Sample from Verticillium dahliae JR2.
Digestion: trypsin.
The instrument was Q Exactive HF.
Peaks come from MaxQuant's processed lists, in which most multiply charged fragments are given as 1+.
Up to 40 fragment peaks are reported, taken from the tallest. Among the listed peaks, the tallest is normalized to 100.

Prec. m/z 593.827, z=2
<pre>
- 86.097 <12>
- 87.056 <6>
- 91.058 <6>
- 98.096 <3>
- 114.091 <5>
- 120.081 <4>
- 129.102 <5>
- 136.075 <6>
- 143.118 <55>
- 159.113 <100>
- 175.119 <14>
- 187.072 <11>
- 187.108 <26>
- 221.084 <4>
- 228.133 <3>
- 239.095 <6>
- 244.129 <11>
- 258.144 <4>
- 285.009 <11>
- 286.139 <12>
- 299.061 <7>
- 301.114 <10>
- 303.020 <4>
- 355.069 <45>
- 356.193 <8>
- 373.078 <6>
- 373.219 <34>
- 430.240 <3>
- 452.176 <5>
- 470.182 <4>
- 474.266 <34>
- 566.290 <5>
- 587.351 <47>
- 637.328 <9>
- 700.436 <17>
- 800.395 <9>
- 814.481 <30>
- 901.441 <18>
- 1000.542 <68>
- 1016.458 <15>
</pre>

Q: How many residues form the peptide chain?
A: 11 residues.

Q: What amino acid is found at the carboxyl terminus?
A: Arginine, i.e. R.

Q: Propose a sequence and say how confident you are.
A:
1. SVGENLLTPTR: 99%

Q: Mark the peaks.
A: 175.119 y1 | 373.219 y3 | 474.266 y4 | 587.351 y5 | 700.436 y6 | 814.481 y7 | 1000.542 y9 | 187.108 b2 | 244.129 b3 | 356.193 y3-NH3 | 159.113 a2 | 187.072 int(GE) | 228.133 int(NL) | 286.139 int(VGE) | 301.114 int(GEN) | 86.097 imm(L/I) | 87.056 imm(N)

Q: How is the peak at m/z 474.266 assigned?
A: The peak at m/z 474.266 belongs to y4, i.e. the last 4 residues (TPTR), charge 1+.

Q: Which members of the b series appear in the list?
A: b2 and b3.